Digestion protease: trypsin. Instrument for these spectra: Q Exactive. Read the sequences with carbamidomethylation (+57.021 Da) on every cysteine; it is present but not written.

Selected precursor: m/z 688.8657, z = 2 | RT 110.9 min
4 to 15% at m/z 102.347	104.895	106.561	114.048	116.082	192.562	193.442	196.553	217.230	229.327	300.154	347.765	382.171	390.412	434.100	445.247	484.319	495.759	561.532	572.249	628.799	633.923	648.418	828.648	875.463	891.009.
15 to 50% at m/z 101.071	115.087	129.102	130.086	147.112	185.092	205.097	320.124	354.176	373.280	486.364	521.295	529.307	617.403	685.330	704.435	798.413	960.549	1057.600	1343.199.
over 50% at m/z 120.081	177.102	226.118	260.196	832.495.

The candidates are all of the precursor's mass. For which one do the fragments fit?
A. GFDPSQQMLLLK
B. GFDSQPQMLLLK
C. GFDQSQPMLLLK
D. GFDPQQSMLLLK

D, peptide GFDPQQSMLLLK. Matching the b and y ions to the spectrum gives 10 for A, 9 for B, 9 for C and 12 for D.

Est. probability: 99%
What each peak is: {"a2+": 177.102, "immonium F": 120.081, "int. PQ": 226.118, "y2+": 260.196, "y7+": 832.495, "y1+": 147.112, "y9++": 529.307, "b2+": 205.097, "y9+": 1057.600, "y6+": 704.435, "int. PQQ": 354.176, "y1-NH3+": 130.086, "y3+": 373.280, "y1-H2O+": 129.102, "y4+": 486.364, "b3+": 320.124, "immonium Q": 101.071, "y8+": 960.549, "y5+": 617.403, "int. PQQSML": 685.330, "int. PQQSM": 572.249, "int. SMLL": 445.247}